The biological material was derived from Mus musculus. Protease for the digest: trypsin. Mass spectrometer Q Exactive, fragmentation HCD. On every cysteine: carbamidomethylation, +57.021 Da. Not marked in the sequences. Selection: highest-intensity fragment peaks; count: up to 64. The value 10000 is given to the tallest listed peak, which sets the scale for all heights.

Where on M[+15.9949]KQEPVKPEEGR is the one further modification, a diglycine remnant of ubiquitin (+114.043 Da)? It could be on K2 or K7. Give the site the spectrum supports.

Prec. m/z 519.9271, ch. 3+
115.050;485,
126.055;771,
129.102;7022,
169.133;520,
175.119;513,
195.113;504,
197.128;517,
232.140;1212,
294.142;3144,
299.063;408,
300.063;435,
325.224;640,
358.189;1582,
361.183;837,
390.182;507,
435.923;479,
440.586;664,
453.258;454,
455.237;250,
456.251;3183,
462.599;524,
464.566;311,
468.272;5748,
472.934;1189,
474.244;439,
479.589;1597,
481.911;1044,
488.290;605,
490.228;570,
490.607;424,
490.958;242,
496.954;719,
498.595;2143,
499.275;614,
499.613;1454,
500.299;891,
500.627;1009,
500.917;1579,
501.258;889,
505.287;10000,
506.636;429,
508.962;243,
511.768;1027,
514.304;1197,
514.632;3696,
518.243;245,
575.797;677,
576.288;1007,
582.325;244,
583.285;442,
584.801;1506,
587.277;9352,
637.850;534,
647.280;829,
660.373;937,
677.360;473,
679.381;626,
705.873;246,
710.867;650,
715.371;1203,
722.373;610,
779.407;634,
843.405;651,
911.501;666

The position is K2, as in M[+15.9949]K[+114.0429]QEPVKPEEGR. Supporting ion data: y(6)²⁺ at 358.189, y(8)²⁺ at 456.251 and y(10)²⁺ at 584.801. Fit: K2, not K7.

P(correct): 0.99
Fragment matches: 175.119 = y(1), 232.140 = y(2), 294.142 = y(5)²⁺, 325.224 = int PVK, 358.189 = y(6)²⁺, 361.183 = y(3), 390.182 = b(2), 456.251 = y(8)²⁺, 490.228 = y(4), 498.595 = precursor-CH4SO³⁺, 511.768 = y(9)-H2O²⁺, 518.243 = b(3), 575.797 = y(10)-H2O²⁺, 576.288 = y(10)-NH3²⁺, 583.285 = b(4)-CH4SO, 584.801 = y(10)²⁺, 587.277 = y(5), 647.280 = b(4), 705.873 = y(11)²⁺, 715.371 = y(6), 779.407 = b(6)-CH4SO, 843.405 = b(6), 911.501 = y(8)